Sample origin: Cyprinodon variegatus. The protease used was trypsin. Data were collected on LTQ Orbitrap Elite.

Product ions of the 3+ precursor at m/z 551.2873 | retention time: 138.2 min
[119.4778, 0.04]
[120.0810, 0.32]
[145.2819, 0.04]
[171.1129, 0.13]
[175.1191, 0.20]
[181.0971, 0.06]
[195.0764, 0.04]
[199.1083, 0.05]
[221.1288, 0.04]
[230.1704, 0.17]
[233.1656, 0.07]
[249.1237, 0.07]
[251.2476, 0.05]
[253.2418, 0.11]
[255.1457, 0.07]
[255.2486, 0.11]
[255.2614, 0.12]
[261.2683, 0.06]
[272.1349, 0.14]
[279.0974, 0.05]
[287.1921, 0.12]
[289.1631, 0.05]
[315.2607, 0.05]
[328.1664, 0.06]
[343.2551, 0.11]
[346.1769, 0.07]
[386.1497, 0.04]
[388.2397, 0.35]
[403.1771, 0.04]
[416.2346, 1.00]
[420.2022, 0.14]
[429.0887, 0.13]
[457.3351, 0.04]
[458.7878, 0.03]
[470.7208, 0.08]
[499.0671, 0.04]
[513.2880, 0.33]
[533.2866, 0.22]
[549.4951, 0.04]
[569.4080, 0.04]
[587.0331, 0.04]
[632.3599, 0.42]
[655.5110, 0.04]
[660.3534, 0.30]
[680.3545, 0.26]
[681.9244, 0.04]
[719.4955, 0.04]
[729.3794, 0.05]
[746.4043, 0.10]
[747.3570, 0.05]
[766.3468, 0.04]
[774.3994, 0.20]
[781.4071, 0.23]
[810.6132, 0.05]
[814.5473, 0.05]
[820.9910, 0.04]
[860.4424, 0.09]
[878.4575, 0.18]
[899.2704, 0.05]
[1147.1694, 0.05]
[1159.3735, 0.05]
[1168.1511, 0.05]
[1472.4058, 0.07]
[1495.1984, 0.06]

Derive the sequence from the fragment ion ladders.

Precursor at m/z 551.2873 and 3+, hence neutral mass 1650.840 Da.

y series, reading in from the C-terminus, initial value water plus a proton (19.018):
y1 175.1191: +156.1013 = R
y2 289.1631: +114.0440 = N
y3 420.2022: +131.0391 = M
y4 533.2866: +113.0844 = L/I
y5 680.3545: +147.0679 = F
y6 781.4071: +101.0526 = T
y7 878.4575: +97.0504 = P
Step from the final y ion to the whole peptide (MH+): 773.39 = a gap of unknown composition

b ladder as read from the N-terminus, with a proton (1.007) as the base:
b1 287.1921: +286.1848 = G with the terminal +229.16
b2 416.2346: +129.0425 = E
b3 513.2880: +97.0534 = P
b4 660.3534: +147.0654 = F
b5 774.3994: +114.0460 = N

Match: (+229.16)-GEPFNPTFLMNR, calculated mass 1650.839 Da. Caveat: nothing in these steps tells L from I.

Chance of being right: 99%
Matched peaks:
b2	416.2346
a4	632.3599
a2	388.2397
b3	513.2880
imm. F	120.0810
b4	660.3534
y5	680.3545
y6	781.4071
y4	533.2866
y1	175.1191
b5	774.3994
y7	878.4575
cleaved tag	230.1704
y3	420.2022
y2-NH3	272.1349
internal-PT-CO	171.1129
b1	287.1921
a5	746.4043
y7-H2O	860.4424
internal-PTF	346.1769
internal-TF	249.1237
internal-PTF-H2O	328.1664
internal-PT-H2O	181.0971
internal-PT	199.1083
y2	289.1631
y3-NH3	403.1771
internal-TF-CO	221.1288